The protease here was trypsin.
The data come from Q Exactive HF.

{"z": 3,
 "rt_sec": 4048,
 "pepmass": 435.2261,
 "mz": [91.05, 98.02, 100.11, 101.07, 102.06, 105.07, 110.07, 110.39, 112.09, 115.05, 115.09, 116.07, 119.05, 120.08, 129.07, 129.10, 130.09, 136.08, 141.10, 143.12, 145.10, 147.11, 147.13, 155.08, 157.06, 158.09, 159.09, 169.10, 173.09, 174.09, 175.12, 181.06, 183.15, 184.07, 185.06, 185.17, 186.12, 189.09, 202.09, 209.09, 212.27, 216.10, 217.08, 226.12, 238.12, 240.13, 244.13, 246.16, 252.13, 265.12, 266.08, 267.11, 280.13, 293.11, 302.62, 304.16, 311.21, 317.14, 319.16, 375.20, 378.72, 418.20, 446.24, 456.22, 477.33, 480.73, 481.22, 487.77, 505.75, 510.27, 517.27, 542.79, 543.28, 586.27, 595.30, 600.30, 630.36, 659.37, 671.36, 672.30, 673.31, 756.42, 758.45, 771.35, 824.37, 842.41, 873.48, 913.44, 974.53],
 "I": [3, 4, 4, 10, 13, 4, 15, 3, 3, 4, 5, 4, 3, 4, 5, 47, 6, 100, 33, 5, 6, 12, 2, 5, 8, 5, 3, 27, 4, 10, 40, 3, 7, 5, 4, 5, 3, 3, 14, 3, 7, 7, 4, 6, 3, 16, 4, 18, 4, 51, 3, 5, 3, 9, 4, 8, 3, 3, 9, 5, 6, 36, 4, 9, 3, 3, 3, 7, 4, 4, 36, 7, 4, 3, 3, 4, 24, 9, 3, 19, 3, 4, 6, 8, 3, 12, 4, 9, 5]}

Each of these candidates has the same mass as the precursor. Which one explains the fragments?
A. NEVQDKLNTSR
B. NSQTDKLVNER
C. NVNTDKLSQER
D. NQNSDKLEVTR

(B)
Matching b and y ions: 1 for A, 9 for B, 2 for C and 1 for D.

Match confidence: 0.99
Fragment annotation:
mz,ion
175.12,y1
517.27,y4
418.20,y3
630.36,y5
102.06,immonium E
174.09,a2
101.07,immonium Q
304.16,y2
487.77,y8++
542.79,y9-H2O++
758.45,y6
158.09,y1-NH3
184.07,b2-H2O
974.53,y8
185.06,b2-NH3
543.28,y9-NH3++
873.48,y7
112.09,immonium R-NH3
317.14,int SQT